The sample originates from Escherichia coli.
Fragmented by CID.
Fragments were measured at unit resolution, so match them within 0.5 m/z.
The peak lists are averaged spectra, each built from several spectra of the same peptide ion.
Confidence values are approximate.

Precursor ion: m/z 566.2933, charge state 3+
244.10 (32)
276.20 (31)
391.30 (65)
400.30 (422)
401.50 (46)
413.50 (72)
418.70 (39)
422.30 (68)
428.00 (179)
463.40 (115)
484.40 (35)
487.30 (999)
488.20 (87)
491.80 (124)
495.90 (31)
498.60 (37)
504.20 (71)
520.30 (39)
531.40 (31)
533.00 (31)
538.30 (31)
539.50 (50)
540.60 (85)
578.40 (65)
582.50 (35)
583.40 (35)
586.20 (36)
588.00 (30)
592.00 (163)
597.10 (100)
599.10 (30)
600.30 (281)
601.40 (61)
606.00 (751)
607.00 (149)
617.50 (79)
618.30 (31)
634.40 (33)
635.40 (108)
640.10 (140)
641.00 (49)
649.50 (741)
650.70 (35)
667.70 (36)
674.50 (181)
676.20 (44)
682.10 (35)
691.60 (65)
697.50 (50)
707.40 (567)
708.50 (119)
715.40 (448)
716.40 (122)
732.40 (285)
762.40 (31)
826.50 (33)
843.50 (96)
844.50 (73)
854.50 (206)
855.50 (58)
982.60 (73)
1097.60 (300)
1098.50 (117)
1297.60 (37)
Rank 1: HILVDEFQDISPQR
Probability: 99%
Molecular formula: C75H117N21O24
Explained intensity: 73%
Protein's organism: Escherichia coli
Residues whose order the peaks leave open: H1-V4, P12-R14
Peak assignments:
  400.30 y3
  487.30 y4
  600.30 y5
  715.40 y6
  843.50 y7
  422.30 y7^2
  495.90 y8^2
  463.40 b4
  578.40 b5
  707.40 b6
  854.50 b7
  428.00 b7^2
  982.60 b8
  491.80 b8^2
  1097.60 b9
  606.00 b10^2
  1297.60 b11
  649.50 b11^2
  583.40 y5-NH3
  697.50 y6-H2O
  540.60 b9-H2O^2
  597.10 b10-H2O^2
  488.20 y4 M+1
  601.40 y5 M+1
  708.50 b6 M+1
  716.40 y6 M+1
  855.50 b7 M+1
  1098.50 b9 M+1